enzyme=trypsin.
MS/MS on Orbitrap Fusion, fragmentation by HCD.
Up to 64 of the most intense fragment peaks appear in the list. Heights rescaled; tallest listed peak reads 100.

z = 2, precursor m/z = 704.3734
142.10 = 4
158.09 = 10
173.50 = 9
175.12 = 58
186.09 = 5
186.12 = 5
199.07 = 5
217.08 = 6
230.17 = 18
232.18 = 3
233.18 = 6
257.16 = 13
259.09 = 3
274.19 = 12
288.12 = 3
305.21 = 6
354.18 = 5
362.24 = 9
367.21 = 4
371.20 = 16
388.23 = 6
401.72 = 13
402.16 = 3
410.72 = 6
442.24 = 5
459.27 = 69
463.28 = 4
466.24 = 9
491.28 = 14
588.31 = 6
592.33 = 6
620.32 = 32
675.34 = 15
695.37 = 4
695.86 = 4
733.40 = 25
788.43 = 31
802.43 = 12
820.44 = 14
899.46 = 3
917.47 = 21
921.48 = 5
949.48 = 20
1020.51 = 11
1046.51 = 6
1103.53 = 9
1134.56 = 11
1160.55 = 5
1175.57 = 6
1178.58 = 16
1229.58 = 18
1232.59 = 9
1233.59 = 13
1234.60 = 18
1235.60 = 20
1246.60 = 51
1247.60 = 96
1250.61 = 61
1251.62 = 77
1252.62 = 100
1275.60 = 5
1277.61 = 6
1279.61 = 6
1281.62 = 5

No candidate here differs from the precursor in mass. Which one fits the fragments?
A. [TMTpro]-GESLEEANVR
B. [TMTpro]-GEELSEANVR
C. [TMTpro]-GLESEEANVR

Result: B, [TMTpro]-GEELSEANVR.

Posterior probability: 99%
Assigned peaks: 459.27 -> y4, 175.12 -> y1, 620.32 -> b3, 788.43 -> y7, 733.40 -> b4, 917.47 -> y8, 949.48 -> b6, 371.20 -> y3-NH3, 675.34 -> y6, 820.44 -> b5, 491.28 -> b2, 257.16 -> y2-NH3, 274.19 -> y2, 802.43 -> b5-H2O, 1134.56 -> b8, 1020.51 -> b7, 158.09 -> y1-NH3, 362.24 -> b1, 588.31 -> y5, 217.08 -> internal-SE, 305.21 -> cleaved tag, 1046.51 -> y9, 388.23 -> y3, 592.33 -> a3, 442.24 -> y4-NH3, 199.07 -> internal-SE-H2O, 186.09 -> internal-AN, 921.48 -> a6, 695.86 -> parent-NH3^2+, 695.37 -> parent-H2O^2+, 463.28 -> a2, 259.09 -> internal-EE, 288.12 -> internal-SEA, 899.46 -> y8-H2O, 402.16 -> internal-SEAN